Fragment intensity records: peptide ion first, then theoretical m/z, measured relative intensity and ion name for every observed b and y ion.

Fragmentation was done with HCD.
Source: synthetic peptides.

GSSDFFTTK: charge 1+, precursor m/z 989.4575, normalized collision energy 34
145.061 10 b2
147.113 27 y1
232.093 2 b3
248.160 44 y2
347.120 42 b4
349.208 100 y3
494.188 48 b5
496.277 69 y4
641.257 15 b6
643.345 48 y5
742.304 10 b7
758.372 8 y6
843.352 2 b8
845.404 9 y7
932.436 2 y8

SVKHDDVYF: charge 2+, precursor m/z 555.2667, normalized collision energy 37
166.086 100 y1
187.108 16 b2
329.150 34 y2
341.661 65 b6++
391.196 16 b7++
567.289 23 b5
682.315 55 b6
781.384 57 b7
944.447 9 b8

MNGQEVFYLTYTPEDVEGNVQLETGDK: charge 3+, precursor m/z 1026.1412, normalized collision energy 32
147.113 29 y1
319.161 34 y3
420.209 55 y4
549.251 42 y5
560.213 13 b5
662.336 59 y6
790.394 41 y7
806.350 22 b7
815.384 55 y15++
889.463 32 y8
969.413 29 b8
1060.527 100 y10
1189.570 79 y11
1288.638 16 y12
1403.665 27 y13
1629.760 68 y15

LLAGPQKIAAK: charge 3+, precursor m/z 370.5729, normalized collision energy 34
147.113 49 y1
218.150 26 y2
227.175 17 b2
289.187 27 y3
378.242 88 y7++
402.271 23 y4
406.753 100 y8++
442.272 51 y9++
498.814 12 y10++
530.366 28 y5
658.425 20 y6
755.477 16 y7
812.499 14 y8
883.536 7 y9

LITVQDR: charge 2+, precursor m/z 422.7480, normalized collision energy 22
175.119 1 y1
227.175 21 b2
259.140 1 y4++
290.146 1 y2
309.664 3 y5++
328.223 3 b3
366.206 2 y6++
418.204 7 y3
427.292 1 b4
517.273 8 y4
618.321 100 y5
731.405 5 y6